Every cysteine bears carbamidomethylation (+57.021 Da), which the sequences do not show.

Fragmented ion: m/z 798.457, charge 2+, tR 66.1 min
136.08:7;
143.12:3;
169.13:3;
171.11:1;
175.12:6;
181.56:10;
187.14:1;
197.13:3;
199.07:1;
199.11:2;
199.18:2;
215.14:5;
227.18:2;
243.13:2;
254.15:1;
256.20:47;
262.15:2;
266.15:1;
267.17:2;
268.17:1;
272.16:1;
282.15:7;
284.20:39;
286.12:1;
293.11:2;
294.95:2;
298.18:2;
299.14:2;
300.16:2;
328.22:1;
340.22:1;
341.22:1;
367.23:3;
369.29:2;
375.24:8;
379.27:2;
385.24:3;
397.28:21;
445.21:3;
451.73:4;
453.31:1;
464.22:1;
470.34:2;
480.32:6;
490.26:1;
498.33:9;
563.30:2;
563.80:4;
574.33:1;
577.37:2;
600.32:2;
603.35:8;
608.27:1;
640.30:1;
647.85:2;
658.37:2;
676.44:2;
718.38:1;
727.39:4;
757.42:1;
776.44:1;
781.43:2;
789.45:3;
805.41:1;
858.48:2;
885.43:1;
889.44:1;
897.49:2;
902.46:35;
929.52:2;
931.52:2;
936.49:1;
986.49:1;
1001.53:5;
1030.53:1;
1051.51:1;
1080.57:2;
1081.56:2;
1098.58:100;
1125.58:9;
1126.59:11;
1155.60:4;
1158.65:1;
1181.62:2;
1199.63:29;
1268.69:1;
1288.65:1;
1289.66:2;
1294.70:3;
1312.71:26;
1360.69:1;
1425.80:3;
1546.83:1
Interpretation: K[+42.0106]LLTPVPSDIDISR
Reliability: 0.99
Not ruled out: none
Mods: acetylation on K1
Elemental formula: C71H122N18O23
Theoretical neutral mass: 1594.8930 Da
Intensity explained: 77%
Cleavages seen: 13 of 13
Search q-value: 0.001
Protein's organism: Saccharomyces cerevisiae
Order not fixed by the main ion series: none
Fragment matches:
| m/z | ion |
|---|---|
| 143.12 | a1 |
| 169.13 | int(PV-CO) |
| 171.11 | int(TP-CO) |
| 175.12 | y1 |
| 187.14 | int(LT-CO) |
| 197.13 | int(PV) |
| 199.11 | int(TP) |
| 199.18 | int(LL-CO) |
| 215.14 | int(LT) |
| 227.18 | int(LL) |
| 256.20 | a2 |
| 262.15 | y2 |
| 267.17 | b2-NH3 |
| 284.20 | b2 |
| 298.18 | int(TPV) |
| 328.22 | int(LLT) |
| 369.29 | a3 |
| 375.24 | y3 |
| 379.27 | b3-H2O |
| 397.28 | b3 |
| 451.73 | y8++ |
| 470.34 | a4 |
| 480.32 | b4-H2O |
| 490.26 | y4 |
| 498.33 | b4 |
| 577.37 | b5-H2O |
| 600.32 | y11++ |
| 603.35 | y5 |
| 647.85 | y12-H2O++ |
| 676.44 | b6-H2O |
| 718.38 | y6 |
| 789.45 | parent-H2O++ |
| 805.41 | y7 |
| 885.43 | y8-NH3 |
| 902.46 | y8 |
| 1001.53 | y9 |
| 1080.57 | y10-H2O |
| 1081.56 | y10-NH3 |
| 1098.58 | y10 |
| 1181.62 | y11-H2O |
| 1199.63 | y11 |
| 1294.70 | y12-H2O |
| 1312.71 | y12 |
| 1425.80 | y13 |

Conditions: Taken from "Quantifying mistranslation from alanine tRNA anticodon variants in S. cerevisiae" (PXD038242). Sample organism: Saccharomyces cerevisiae. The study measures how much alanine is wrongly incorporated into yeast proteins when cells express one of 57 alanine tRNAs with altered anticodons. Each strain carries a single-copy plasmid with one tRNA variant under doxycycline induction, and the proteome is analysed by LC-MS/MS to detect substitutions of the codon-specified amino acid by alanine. Protein cleavage by trypsin. Which instrument and fragmentation? Orbitrap Eclipse and HCD.